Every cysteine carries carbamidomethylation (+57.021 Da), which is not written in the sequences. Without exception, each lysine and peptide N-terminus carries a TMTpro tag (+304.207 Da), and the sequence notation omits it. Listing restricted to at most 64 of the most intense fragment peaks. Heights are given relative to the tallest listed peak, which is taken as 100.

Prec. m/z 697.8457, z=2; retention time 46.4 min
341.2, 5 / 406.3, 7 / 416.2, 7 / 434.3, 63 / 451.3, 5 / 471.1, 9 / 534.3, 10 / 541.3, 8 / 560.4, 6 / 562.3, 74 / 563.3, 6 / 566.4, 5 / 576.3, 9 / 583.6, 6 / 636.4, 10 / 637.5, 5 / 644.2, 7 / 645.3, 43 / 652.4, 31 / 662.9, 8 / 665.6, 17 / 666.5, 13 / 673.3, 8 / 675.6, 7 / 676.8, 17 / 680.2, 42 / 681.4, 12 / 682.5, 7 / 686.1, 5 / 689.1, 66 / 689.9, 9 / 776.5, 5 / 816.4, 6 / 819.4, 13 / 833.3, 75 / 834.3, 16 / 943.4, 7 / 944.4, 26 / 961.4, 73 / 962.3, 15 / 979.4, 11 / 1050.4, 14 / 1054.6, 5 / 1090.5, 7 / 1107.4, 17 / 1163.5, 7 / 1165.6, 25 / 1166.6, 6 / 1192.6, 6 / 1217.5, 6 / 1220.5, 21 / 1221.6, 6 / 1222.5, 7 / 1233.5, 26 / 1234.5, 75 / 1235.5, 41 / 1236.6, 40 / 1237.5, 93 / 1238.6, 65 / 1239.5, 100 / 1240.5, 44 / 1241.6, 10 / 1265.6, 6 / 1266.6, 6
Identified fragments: 833.3: y7 | 562.3: b2 | 961.4: y8 | 689.1: prec-H2O++ | 434.3: b1 | 944.4: y8-NH3 | 1220.5: b8 | 1107.4: b7 | 834.3: y7 isotope | 1050.4: b6 | 819.4: b4 | 979.4: b5 | 534.3: a2 | 576.3: y5 | 943.4: y8-H2O | 406.3: a1 | 1090.5: b7-NH3 | 416.2: y4 | 1221.6: b8 isotope | 563.3: b2 isotope | 1192.6: a8 | 816.4: y7-NH3
Putative peptide: EQPCCAGLR - 0.99
Matched intensity: 38%
Backbone bonds with an ion: 7 of 8
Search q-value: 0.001

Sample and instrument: Species: Homo sapiens. Conditions of this sample: strain: HEK293; material: streptavidin pulldown of cell lysate; extract: biotinylated proteins (BASU proximity labelling, streptavidin enrichment); mixed conditions: ZIKV sfRNA-BoxB or control RNA motif, Zika virus or mock infection. The digest was prepared with trypsin. MS2 spectra: CID, acquired on Q Exactive HF. The fragment scans are low resolution (about ±0.5 m/z).